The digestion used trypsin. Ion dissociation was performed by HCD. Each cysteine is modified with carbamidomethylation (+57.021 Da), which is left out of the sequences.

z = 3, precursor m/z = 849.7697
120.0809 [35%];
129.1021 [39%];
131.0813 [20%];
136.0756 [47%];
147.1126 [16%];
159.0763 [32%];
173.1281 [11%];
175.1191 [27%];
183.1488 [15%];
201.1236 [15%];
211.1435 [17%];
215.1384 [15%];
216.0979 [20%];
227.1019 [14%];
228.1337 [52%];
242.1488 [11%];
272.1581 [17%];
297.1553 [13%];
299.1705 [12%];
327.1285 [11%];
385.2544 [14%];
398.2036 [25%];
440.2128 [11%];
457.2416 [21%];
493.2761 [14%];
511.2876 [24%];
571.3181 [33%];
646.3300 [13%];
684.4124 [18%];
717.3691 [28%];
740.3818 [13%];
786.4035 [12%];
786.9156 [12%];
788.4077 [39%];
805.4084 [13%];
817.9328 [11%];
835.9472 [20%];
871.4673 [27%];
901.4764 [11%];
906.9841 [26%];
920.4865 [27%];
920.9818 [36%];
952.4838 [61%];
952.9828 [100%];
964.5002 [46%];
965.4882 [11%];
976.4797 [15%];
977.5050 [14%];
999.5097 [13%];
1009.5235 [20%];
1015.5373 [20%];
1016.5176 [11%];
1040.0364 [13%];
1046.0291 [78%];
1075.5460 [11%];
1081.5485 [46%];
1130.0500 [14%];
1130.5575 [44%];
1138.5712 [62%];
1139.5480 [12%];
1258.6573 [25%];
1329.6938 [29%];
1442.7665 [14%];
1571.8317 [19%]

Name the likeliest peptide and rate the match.
SALNAYDAAVEIAKDNLAATCPIR 0.99

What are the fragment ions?
  175.12 y1
  385.25 y3
  646.33 y5
  717.37 y6
  788.41 y7
  1015.54 y9
  1130.56 y10
  1258.66 y11
  1329.69 y12
  1442.77 y13
  1571.83 y14
  786.40 y14++
  835.95 y15++
  871.47 y16++
  906.98 y17++
  964.50 y18++
  1046.03 y19++
  1081.55 y20++
  1138.57 y21++
  159.08 b2
  272.16 b3
  457.24 b5
  976.48 b10
  1130.05 y21-NH3++
  440.21 b5-NH3
  131.08 a2
  183.15 internal PI-CO
  211.14 internal PI
  228.13 internal LN
  242.15 internal AAV
  299.17 internal ALN
  136.08 Imm-Y

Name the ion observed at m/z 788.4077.
m/z 788.4077 represents y7, namely the last 7 residues (AATCPIR), charge 1+.